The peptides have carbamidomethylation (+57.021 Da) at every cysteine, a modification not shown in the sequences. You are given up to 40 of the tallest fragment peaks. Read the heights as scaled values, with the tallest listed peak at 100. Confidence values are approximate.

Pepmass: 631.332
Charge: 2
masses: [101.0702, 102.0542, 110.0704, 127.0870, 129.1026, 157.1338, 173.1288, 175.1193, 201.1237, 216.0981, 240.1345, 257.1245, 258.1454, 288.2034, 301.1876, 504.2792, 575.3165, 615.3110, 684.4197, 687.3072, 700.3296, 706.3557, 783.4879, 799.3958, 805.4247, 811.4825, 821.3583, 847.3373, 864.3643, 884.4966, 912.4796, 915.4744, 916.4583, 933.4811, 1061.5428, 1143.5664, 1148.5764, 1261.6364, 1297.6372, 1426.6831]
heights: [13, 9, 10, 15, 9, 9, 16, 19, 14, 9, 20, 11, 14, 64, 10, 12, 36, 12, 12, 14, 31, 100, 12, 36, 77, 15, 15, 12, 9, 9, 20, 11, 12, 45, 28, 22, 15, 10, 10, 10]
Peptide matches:
1. LSGAQVMATDLR 0.99
Mods: none; Molecular formula: C52H92N16O18S; Theoretical neutral mass: 1260.6496 Da; Intensity explained: 62%; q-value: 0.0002
What each peak is:
101.0702,imm Q
173.1288,a2
175.1193,y1
201.1237,b2
216.0981,int. SGA
240.1345,b3-18
257.1245,int. GAQ
258.1454,b3
288.2034,y2
504.2792,y4
575.3165,y5
706.3557,y6
805.4247,y7
915.4744,y8-18
916.4583,y8-17
933.4811,y8
1061.5428,y10
1148.5764,y11

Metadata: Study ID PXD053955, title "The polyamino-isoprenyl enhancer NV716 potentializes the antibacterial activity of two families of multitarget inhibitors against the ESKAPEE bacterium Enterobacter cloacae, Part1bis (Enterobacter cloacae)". The sample material stems from Enterobacter cloacae. Experimental condition: strain: ATCC 23355; material: cell lysate; extract: streptavidin enrichment of click-labelled proteins. Digestion protease: trypsin. Instrument for these spectra: Q Exactive Plus. Processing: isotope clusters collapsed and converted to charge 1; other peaks left as measured.